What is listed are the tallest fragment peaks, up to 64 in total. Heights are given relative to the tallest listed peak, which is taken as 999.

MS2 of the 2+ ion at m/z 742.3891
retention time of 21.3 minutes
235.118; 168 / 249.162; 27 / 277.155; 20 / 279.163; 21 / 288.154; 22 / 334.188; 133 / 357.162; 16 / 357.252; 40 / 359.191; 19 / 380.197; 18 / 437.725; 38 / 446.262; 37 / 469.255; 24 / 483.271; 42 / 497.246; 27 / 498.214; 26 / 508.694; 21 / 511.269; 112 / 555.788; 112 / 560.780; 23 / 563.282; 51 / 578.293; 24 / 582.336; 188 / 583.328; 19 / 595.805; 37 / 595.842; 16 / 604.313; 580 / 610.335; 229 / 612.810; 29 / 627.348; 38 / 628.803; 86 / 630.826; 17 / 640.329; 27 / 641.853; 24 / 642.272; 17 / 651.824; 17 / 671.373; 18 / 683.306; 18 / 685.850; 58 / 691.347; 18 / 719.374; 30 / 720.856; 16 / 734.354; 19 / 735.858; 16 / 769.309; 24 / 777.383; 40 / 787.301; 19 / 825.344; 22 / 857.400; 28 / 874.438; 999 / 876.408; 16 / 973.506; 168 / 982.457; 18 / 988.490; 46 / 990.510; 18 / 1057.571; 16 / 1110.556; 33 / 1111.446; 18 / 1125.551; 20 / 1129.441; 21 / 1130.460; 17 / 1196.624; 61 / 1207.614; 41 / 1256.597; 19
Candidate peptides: {"LYPHVPAQTSNTR": "99%"}
Modified residues: none | Elemental formula: C65H102N20O20 | Monoisotopic mass: 1482.7579 Da | Share of listed intensity explained: 74% | Bonds covered: 7 of 12 | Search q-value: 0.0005 | Measured neutral mass: 1482.764 Da | Order not fixed by the main ion series: A7-Q8, T9-R13
Ion assignments:
235.118; 168 = PH internal / 249.162; 27 = a2 / 277.155; 20 = b2 / 279.163; 21 = unknown / 288.154; 22 = unknown / 334.188; 133 = PHV internal / 357.162; 16 = unknown / 357.252; 40 = unknown / 359.191; 19 = unknown / 380.197; 18 = y7-H2O(2+) / 437.725; 38 = y8(2+) / 446.262; 37 = unknown / 469.255; 24 = unknown / 483.271; 42 = a4 / 497.246; 27 = unknown / 498.214; 26 = unknown / 508.694; 21 = unknown / 511.269; 112 = b4 / 555.788; 112 = y10(2+) / 560.780; 23 = unknown / 563.282; 51 = unknown / 578.293; 24 = y5 / 582.336; 188 = a5 / 583.328; 19 = unknown / 595.805; 37 = b11-H2O(2+) / 595.842; 16 = unknown / 604.313; 580 = y11(2+) / 610.335; 229 = b5 / 612.810; 29 = unknown / 627.348; 38 = unknown / 628.803; 86 = unknown / 630.826; 17 = unknown / 640.329; 27 = unknown / 641.853; 24 = unknown / 642.272; 17 = unknown / 651.824; 17 = unknown / 671.373; 18 = unknown / 683.306; 18 = unknown / 685.850; 58 = y12(2+) / 691.347; 18 = unknown / 719.374; 30 = unknown / 720.856; 16 = unknown / 734.354; 19 = unknown / 735.858; 16 = unknown / 769.309; 24 = unknown / 777.383; 40 = y7 / 787.301; 19 = unknown / 825.344; 22 = unknown / 857.400; 28 = y8-NH3 / 874.438; 999 = y8 / 876.408; 16 = unknown / 973.506; 168 = y9 / 982.457; 18 = unknown / 988.490; 46 = unknown / 990.510; 18 = b9-NH3 / 1057.571; 16 = unknown / 1110.556; 33 = y10 / 1111.446; 18 = unknown / 1125.551; 20 = unknown / 1129.441; 21 = unknown / 1130.460; 17 = unknown / 1196.624; 61 = unknown / 1207.614; 41 = y11 / 1256.597; 19 = unknown

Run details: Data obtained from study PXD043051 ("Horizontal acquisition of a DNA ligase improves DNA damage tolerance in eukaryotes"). Organism of origin: Adineta vaga. Protein cleavage by trypsin. Mass spectrometer used: timsTOF Pro.